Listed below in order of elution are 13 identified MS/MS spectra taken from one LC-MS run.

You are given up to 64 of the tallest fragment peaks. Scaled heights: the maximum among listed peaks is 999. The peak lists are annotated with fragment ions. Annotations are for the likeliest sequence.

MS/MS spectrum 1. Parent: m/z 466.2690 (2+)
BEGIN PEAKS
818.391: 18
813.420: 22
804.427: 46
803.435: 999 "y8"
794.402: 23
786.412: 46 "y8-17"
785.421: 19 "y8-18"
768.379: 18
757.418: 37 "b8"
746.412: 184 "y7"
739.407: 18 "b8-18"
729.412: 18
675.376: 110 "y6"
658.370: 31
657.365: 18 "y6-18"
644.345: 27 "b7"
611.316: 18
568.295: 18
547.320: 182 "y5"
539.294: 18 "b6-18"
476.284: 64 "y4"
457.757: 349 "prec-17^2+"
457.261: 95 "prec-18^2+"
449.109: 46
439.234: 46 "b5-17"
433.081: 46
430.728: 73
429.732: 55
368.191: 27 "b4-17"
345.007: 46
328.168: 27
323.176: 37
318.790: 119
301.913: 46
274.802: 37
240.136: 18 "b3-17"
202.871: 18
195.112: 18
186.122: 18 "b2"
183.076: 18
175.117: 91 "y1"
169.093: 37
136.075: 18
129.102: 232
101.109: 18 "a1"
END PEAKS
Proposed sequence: KGAQATSLR
Conf.: confident, 99%
Other possibilities: none
Mods: none
Elemental formula: C38H70N14O13
Precursor error: -1.3 ppm
Source protein: Pectinesterase (CEY00_Acc02758, A0A2R6RR27)
Position in protein: 169-177
Protein's organism: Actinidia chinensis

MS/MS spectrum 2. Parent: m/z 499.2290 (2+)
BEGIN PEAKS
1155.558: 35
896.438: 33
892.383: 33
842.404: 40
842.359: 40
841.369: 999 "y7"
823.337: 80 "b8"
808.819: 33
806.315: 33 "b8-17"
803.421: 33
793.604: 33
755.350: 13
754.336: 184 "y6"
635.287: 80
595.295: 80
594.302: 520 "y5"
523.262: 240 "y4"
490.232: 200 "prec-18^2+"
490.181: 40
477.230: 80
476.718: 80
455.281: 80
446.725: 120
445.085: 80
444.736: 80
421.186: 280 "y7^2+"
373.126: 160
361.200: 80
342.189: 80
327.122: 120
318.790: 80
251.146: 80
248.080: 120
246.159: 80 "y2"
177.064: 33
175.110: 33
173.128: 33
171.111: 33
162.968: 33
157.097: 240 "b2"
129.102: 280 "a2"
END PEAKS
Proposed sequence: GVSC(cam)ANYAR
Conf.: confident, 99%
Other possibilities: none
Mods: carbamidomethylation on C4
Elemental formula: C40H64N14O14S
Precursor error: -1.3 ppm
Source protein: Protein arginine N-methyltransferase (CEY00_Acc29246, A0A2R6PJ58)
Position in protein: 125-133
Protein's organism: Actinidia chinensis

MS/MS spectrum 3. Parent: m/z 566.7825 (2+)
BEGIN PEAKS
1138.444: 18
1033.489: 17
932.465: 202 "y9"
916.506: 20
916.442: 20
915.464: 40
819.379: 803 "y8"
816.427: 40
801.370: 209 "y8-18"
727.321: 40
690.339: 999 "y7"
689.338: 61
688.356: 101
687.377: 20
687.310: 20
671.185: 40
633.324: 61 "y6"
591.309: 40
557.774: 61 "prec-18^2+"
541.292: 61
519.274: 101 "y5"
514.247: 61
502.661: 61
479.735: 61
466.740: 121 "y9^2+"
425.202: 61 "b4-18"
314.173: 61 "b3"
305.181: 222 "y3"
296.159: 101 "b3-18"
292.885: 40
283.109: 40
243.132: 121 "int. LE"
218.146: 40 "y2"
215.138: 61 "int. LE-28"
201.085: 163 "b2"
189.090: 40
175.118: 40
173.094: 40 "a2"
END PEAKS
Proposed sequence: EALEGNDVSAK
Conf.: fairly confident, 90%
Other possibilities: none
Mods: none
Elemental formula: C46H77N13O20
Precursor error: +8.5 ppm
Source protein: Coatomer subunit beta (CEY00_Acc22391, A0A2R6Q2D2)
Position in protein: 24-34
Protein's organism: Actinidia chinensis

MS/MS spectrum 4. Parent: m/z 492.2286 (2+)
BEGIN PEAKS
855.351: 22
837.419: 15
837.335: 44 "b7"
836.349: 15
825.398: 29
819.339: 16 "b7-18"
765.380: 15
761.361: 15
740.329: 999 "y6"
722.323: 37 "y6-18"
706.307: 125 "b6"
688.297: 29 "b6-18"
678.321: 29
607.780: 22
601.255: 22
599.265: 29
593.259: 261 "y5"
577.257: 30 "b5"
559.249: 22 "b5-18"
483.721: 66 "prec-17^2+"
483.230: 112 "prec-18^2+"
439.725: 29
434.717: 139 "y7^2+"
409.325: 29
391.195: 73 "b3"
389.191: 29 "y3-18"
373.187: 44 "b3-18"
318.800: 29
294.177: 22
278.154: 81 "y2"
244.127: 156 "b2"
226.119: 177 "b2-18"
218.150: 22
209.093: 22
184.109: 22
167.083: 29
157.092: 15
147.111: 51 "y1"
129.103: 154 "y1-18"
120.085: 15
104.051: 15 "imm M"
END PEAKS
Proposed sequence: DKFGEEMK
Conf.: confident, 99%
Other possibilities: none
Mods: none
Elemental formula: C42H66N10O15S
Precursor error: -0.3 ppm

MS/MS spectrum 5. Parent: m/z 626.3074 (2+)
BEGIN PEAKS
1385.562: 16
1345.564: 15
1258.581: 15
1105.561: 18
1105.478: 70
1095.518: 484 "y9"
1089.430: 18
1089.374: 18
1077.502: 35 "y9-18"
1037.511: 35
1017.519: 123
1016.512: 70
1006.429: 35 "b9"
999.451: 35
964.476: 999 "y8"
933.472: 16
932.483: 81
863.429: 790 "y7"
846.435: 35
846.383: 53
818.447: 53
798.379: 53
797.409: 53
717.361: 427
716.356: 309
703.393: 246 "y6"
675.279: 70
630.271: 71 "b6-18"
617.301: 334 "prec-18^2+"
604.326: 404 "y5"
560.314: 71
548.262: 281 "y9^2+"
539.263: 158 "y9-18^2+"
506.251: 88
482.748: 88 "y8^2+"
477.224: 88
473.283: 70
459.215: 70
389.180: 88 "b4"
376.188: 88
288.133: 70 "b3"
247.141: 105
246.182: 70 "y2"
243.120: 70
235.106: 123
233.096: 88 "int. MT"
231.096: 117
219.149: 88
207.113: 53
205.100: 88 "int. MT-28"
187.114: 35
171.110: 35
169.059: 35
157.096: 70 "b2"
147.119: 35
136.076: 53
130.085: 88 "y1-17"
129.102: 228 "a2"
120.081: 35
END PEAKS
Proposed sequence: GVMTC(cam)VTQEVK
Conf.: confident, 99%
Other possibilities: none
Mods: carbamidomethylation on C5
Elemental formula: C51H90N14O18S2
Precursor error: +0.3 ppm
Source protein: Topless-related protein (CEY00_Acc07803, A0A2R6RD71)
Position in protein: 483-493
Protein's organism: Actinidia chinensis

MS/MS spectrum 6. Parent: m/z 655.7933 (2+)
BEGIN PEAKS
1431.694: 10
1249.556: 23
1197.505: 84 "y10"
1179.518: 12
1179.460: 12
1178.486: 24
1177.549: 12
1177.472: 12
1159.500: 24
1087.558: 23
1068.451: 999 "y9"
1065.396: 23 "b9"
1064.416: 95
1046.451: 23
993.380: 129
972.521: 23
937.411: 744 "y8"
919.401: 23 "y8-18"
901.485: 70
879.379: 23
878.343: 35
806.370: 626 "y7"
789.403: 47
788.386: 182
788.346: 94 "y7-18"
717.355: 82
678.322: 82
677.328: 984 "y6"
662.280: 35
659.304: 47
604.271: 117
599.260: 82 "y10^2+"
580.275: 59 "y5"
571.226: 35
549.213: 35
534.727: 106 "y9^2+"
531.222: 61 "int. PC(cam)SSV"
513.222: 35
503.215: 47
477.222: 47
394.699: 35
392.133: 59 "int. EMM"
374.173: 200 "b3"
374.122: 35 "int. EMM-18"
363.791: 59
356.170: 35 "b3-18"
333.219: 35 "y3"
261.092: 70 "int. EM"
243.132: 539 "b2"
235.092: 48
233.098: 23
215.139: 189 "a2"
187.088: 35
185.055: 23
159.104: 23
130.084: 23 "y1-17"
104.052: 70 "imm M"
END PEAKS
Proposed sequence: LEMMEPC(cam)SSVK
Conf.: confident, 99%
Other possibilities: none
Mods: carbamidomethylation on C7
Elemental formula: C53H91N13O19S3
Precursor error: +0.3 ppm

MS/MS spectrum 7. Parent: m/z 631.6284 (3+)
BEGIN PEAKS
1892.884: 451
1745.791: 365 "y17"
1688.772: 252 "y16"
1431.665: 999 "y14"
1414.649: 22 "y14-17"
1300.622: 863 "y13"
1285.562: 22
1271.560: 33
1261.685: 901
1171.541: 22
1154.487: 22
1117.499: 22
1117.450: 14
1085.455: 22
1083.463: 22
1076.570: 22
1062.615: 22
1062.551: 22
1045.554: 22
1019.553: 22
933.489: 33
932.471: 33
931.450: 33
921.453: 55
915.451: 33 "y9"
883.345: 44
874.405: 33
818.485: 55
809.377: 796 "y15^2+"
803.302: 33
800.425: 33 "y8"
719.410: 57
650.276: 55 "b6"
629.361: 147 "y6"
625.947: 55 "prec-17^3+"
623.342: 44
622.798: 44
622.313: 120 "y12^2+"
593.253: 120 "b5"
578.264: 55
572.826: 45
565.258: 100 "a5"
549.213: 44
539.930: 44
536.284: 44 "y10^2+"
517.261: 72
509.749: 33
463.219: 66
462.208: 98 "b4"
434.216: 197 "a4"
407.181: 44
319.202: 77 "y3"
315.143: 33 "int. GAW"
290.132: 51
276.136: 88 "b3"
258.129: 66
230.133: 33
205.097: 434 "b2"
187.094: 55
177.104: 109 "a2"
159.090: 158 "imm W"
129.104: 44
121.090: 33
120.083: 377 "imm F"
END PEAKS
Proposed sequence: FGAWMGGDRDGNPNVTAK
Conf.: confident, 99%
Other possibilities: none
Mods: none
Elemental formula: C81H121N25O26S
Precursor error: -0.1 ppm
Source protein: phosphoenolpyruvate carboxylase (CEY00_Acc28561, A0A2R6PH86)
Position in protein: 261-278
Protein's organism: Actinidia chinensis

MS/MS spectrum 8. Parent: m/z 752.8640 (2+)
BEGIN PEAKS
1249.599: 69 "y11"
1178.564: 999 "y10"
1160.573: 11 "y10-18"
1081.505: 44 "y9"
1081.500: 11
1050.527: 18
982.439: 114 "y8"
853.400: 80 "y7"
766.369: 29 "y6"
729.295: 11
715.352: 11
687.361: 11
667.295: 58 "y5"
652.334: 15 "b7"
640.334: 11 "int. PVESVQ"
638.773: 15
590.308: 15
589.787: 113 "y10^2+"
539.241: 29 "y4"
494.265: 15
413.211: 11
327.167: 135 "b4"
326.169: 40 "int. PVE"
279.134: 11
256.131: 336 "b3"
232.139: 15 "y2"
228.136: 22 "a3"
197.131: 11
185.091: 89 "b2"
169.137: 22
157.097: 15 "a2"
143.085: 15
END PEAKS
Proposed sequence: (ac)-AAAAPVESVQC(cam)FGR
Conf.: confident, 99%
Other possibilities: none
Mods: acetylation on the N-terminus and carbamidomethylation on C11
Elemental formula: C64H101N19O21S
Precursor error: -0.4 ppm

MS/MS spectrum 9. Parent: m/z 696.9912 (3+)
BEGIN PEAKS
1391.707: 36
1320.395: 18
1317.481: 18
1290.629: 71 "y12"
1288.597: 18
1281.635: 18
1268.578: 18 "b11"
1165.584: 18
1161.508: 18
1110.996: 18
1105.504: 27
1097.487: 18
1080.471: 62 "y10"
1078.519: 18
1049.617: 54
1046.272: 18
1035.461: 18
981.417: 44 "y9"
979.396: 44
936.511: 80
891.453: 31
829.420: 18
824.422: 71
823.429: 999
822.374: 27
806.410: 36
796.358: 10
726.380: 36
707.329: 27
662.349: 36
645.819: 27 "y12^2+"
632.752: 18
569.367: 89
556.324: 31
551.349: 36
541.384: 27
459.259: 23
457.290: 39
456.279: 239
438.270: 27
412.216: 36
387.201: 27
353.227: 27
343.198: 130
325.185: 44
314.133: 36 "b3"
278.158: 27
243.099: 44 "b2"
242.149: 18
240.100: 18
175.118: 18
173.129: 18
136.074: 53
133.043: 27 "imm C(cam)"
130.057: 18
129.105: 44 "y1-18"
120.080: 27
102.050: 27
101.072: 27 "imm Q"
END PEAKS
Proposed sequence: (ac)-AEAEDIQPLVC(cam)DNGTGMVK
Conf.: fairly confident, 90%
Other possibilities: none
Mods: acetylation on the N-terminus and carbamidomethylation on C11
Elemental formula: C86H141N23O33S2
Precursor error: +0.7 ppm
Probable co-eluting peptide: ITQLIPPLPEDR, 2+, precursor 696.40. Ions: b3 (343.198), b5 (569.367), y6 (726.380), y7 (823.429)

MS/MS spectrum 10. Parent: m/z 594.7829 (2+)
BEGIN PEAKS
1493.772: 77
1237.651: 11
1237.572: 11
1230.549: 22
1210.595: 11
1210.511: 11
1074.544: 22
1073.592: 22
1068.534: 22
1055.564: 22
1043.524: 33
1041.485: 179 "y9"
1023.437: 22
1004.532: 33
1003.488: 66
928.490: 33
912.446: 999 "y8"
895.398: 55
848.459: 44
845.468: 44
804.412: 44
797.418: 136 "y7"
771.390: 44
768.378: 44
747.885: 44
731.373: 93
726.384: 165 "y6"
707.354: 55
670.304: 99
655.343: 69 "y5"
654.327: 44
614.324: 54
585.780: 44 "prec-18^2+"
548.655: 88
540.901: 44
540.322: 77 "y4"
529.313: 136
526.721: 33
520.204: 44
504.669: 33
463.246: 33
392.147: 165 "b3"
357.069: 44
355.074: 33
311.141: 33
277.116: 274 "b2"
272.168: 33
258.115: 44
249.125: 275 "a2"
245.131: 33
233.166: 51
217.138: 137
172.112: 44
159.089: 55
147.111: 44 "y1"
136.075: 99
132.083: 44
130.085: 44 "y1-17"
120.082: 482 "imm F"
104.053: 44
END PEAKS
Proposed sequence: FEDAADFFVK
Conf.: confident, 99%
Other possibilities: none
Mods: none
Elemental formula: C57H77N11O17
Precursor error: +1.1 ppm
Source protein: Alpha-soluble NSF attachment protein (CEY00_Acc02802, A0A2R6RR54)
Position in protein: 31-40
Protein's organism: Actinidia chinensis

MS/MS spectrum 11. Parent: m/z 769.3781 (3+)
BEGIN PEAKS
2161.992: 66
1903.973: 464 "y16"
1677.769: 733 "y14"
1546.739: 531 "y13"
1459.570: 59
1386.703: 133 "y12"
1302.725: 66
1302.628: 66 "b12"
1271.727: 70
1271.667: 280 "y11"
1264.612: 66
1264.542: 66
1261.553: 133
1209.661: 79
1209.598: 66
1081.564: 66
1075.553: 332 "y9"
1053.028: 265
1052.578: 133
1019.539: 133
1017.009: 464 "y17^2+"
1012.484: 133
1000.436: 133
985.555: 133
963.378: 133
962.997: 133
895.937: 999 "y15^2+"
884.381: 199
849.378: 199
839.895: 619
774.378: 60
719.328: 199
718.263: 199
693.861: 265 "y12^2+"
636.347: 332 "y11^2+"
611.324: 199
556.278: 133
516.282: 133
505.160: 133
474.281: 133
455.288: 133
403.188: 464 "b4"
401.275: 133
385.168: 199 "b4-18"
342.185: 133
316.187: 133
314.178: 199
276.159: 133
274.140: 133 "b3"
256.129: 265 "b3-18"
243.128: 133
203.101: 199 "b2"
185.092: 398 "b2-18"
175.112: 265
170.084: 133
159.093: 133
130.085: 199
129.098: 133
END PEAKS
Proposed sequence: TTAELLMC(cam)DPVALEDALC(cam)KR
Conf.: confident, 99%
Other possibilities: none
Mods: carbamidomethylation on C8 and carbamidomethylation on C18
Elemental formula: C96H164N26O33S3
Precursor error: +0.4 ppm
Source protein: Myosin-11 like (CEY00_Acc25336, A0A2R6PYH8)
Position in protein: 355-374
Protein's organism: Actinidia chinensis

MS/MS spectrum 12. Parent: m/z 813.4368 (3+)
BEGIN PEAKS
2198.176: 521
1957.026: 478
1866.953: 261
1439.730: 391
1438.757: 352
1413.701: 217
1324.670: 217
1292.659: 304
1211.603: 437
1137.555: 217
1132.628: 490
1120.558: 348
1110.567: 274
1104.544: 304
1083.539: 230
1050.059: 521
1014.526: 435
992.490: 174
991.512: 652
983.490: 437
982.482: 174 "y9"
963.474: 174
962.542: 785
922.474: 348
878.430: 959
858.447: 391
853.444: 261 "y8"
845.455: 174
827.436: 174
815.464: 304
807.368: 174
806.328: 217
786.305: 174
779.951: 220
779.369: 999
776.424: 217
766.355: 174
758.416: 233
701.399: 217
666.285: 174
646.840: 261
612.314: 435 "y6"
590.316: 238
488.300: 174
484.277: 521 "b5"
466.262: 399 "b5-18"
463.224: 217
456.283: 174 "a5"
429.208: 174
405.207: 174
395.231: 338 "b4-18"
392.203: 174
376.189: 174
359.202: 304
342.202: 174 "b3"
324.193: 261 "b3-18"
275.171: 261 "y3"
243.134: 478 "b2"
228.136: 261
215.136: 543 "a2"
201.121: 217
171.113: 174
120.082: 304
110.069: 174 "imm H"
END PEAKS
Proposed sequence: EIVAALQYLNIEVEQIHAEAGK
Conf.: fairly confident, 90%
Other possibilities: none
Mods: none
Elemental formula: C109H176N28O35
Precursor error: +1.3 ppm
Source protein: Protein fluG like (CEY00_Acc03164, A0A2R6RS85)
Position in protein: 572-593
Protein's organism: Actinidia chinensis

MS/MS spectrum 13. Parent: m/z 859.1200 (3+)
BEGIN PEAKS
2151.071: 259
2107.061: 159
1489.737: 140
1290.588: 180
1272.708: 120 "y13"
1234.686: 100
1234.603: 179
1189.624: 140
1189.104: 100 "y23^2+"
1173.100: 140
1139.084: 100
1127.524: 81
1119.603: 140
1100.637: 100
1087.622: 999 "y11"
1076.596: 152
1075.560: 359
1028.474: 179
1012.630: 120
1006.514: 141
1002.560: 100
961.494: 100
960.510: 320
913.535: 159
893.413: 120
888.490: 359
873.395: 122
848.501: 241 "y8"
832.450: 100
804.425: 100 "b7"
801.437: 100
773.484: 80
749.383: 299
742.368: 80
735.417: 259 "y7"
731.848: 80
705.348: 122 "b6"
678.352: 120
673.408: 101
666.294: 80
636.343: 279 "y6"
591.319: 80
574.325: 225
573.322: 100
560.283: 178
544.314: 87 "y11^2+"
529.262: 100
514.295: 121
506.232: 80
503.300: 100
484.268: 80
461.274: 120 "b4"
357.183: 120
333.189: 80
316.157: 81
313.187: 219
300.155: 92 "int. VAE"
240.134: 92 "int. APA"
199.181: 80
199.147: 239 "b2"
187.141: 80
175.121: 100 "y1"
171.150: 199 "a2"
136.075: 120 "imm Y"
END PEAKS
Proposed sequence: VVYVEDVAEGLENAPAALVGLFSGR
Conf.: fairly confident, 90%
Other possibilities: none
Mods: none
Elemental formula: C116H183N29O37
Precursor error: +2.0 ppm
Source protein: 2-alkenal reductase (CEY00_Acc01957, A0A2R6RXT3)
Position in protein: 310-334
Protein's organism: Actinidia chinensis

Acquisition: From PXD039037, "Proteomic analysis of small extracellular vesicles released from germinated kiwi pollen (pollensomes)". Material from Actinidia chinensis was analysed. Conditions of this sample: material: extracellular vesicles from pollen; treatment: germinated pollen; medium: germination medium (10% sucrose, boric acid, calcium nitrate). The enzyme used for digestion was trypsin. Tandem mass spectra were obtained on TripleTOF 6600.